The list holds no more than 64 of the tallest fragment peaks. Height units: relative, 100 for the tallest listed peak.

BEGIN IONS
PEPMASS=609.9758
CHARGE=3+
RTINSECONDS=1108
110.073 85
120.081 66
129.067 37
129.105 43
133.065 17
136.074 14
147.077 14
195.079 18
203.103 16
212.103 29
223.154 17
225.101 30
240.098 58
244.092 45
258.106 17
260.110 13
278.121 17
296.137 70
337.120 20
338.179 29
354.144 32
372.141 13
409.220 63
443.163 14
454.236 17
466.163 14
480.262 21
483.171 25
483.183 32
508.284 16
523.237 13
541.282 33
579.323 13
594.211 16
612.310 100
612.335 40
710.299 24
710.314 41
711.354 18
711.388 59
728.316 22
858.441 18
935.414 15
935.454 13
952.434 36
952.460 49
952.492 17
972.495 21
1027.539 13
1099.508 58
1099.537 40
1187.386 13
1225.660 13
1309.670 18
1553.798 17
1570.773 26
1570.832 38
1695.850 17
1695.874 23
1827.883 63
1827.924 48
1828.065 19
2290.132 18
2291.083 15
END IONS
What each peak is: 133.065 y(1); 454.236 y(4); 541.282 y(5); 612.310 y(6); 711.388 y(7); 858.441 y(8); 972.495 y(9); 1570.773 y(14); 258.106 b(2); 372.141 b(3); 728.316 b(6); 1695.850 b(15); 1309.670 y(12)-H2O; 1553.798 y(14)-NH3; 240.098 b(2)-H2O; 354.144 b(3)-H2O; 483.183 b(4)-H2O; 710.314 b(6)-H2O; 952.460 b(8)-H2O; 1099.508 b(9)-H2O; 1827.883 precursor; 225.101 int. SH; 244.092 int. NE; 278.121 int. ASH-H2O; 296.137 int. ASH; 338.179 int. SHI; 409.220 int. ASHI; 110.073 imm. H; 120.081 imm. F
Best hit: EQNEQVKNFVASHIAN (99%)
Modifications: none
Chemical formula: C78H122N24O27
Precursor error: +7.9 ppm
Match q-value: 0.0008
Protein match: Apolipoprotein B-100 (APOB, P04114)
Protein's organism: Homo sapiens
Precursor neutral mass: 1826.906 Da
Residues the ladder does not order: E1-Q2, E4-V6, H13-A15

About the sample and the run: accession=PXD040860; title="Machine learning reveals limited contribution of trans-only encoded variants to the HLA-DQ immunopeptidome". organism=Homo sapiens. Experimental condition: run type: fraction series; strain: IHW09100; material: HLA-homozygous B lymphoblastoid cells; medium: RPMI with 15% fetal bovine serum and sodium pyruvate; extract: HLA-DQ-bound peptides (SPVL3 antibody affinity eluate); fraction: RP-HPLC fraction 21. The analysis was done without digesting the sample with a protease. Acquisition instrument: TripleTOF 5600.